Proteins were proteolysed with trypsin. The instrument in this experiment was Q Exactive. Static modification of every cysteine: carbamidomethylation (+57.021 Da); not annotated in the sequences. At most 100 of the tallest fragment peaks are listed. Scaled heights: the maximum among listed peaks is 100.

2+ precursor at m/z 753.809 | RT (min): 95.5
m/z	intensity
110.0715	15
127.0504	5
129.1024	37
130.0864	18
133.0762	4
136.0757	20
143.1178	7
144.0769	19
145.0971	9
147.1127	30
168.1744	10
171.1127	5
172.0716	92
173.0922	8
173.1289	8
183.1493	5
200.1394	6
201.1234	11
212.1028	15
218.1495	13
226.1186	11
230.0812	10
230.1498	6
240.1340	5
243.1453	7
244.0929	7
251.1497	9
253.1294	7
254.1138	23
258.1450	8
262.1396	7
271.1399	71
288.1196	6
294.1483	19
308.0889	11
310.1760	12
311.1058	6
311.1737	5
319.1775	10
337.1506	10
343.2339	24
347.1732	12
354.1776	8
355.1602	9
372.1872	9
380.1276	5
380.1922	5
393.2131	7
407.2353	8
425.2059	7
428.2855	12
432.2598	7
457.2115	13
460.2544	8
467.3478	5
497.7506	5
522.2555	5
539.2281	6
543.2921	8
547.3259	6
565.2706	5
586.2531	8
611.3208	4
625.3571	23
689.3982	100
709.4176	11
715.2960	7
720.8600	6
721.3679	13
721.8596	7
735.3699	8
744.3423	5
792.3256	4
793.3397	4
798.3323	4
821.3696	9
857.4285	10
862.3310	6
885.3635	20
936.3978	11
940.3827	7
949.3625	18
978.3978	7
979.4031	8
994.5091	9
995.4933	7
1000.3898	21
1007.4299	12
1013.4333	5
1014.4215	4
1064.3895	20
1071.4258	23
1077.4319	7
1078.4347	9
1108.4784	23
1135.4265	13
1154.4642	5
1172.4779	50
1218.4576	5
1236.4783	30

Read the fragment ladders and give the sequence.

Precursor m/z 753.809, charge 2+, neutral mass 1505.603 Da.

In the y series, reading runs from the C-terminus and begins at water plus a proton (19.018):
y1 147.1127: +128.0949 = K
y2 310.1760: +163.0633 = Y
y3 457.2115: +147.0355 = M(+15.99)
y4 586.2531: +129.0416 = E
y5 715.2960: +129.0429 = E
y6 862.3310: +147.0350 = M(+15.99)
y7 949.3625: +87.0315 = S
y8 1064.3895: +115.0270 = D
y9 1135.4265: +71.0370 = A
y10 1236.4783: +101.0518 = T
Subtracting the last y ion from MH+: 270.13 = tentatively N + R, order unknown

b series | from N-terminus | start H+ (1.007):
b2 172.0716: +171.0643 = tentatively G + N, order unknown
b3 271.1399: +99.0683 = V
b4 372.1872: +101.0473 = T
b ion 792.3256: +420.1384 = a gap, left open

The steps fix [gap 171.0643]VTADSM(ox)EEM(ox)YK, where a mass stands for residues that they leave open.

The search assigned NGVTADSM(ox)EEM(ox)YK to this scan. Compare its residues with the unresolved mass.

171.0643 Da is NG, whose residues add up to 171.064.
Whole peptide: calculated 1505.601 Da, measured 1505.603.

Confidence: 99%
Fragment annotation: [(172.0716, "b2+"), (271.1399, "b3+"), (1172.4779, "y10-CH4SO+"), (129.1024, "y1-H2O+"), (1236.4783, "y10+"), (147.1127, "y1+"), (254.1138, "b3-NH3+"), (1071.4258, "y9-CH4SO+"), (1000.3898, "y8-CH4SO+"), (1064.3895, "y8+"), (136.0757, "imm(Y)"), (885.3635, "y7-CH4SO+"), (144.0769, "a2+"), (130.0864, "y1-NH3+"), (949.3625, "y7+"), (1135.4265, "y9+"), (457.2115, "y3+"), (310.1760, "y2+"), (372.1872, "b4+"), (355.1602, "b4-NH3+"), (586.2531, "y4+"), (258.1450, "GVT internal"), (354.1776, "b4-H2O+"), (253.1294, "b3-H2O+"), (715.2960, "y5+"), (243.1453, "a3+"), (393.2131, "y3-CH4SO+"), (862.3310, "y6+"), (288.1196, "TAD internal"), (1218.4576, "y10-H2O+"), (240.1340, "GVT-H2O internal"), (522.2555, "y4-CH4SO+"), (792.3256, "b8+"), (798.3323, "y6-CH4SO+")]